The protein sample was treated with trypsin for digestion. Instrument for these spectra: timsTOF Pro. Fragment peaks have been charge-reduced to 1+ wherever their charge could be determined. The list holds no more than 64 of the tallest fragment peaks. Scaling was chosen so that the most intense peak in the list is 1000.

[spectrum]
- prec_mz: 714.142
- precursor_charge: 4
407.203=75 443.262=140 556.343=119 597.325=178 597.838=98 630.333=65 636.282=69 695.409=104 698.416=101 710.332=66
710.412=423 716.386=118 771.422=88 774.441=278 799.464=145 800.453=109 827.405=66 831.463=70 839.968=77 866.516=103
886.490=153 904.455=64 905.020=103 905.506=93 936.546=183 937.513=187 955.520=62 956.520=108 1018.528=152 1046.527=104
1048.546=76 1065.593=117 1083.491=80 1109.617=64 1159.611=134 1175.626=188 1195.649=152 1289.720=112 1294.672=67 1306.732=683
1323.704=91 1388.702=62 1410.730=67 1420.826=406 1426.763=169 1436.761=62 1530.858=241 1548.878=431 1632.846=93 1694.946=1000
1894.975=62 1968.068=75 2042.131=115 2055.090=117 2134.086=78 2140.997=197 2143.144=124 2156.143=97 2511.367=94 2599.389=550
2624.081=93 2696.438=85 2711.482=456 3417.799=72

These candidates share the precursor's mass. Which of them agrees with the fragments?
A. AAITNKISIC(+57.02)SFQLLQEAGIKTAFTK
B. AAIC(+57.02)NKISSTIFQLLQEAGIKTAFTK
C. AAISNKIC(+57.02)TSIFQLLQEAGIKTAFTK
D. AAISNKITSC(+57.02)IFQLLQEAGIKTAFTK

Choice D (AAISNKITSC(+57.02)IFQLLQEAGIKTAFTK). Match counts for b and y ions: 12 for A, 12 for B, 14 for C and 18 for D.

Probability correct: 99%
Peak labels: 695.409 = y(6) | 936.546 = y(9) | 1065.593 = y(10) | 597.325 = y(11)²⁺ | 1306.732 = y(12) | 710.412 = y(13)²⁺ | 774.441 = y(14)²⁺ | 1694.946 = y(15) | 1968.068 = y(17) | 2055.090 = y(18) | 2156.143 = y(19) | 2511.367 = y(22) | 2711.482 = y(24) | 698.416 = b(7) | 799.464 = b(8) | 886.490 = b(9) | 1046.527 = b(10) | 1159.611 = b(11) | 1175.626 = y(11)-H2O | 1289.720 = y(12)-NH3 | 1530.858 = y(14)-NH3 | 1018.528 = a(10) | 443.262 = internal ISNK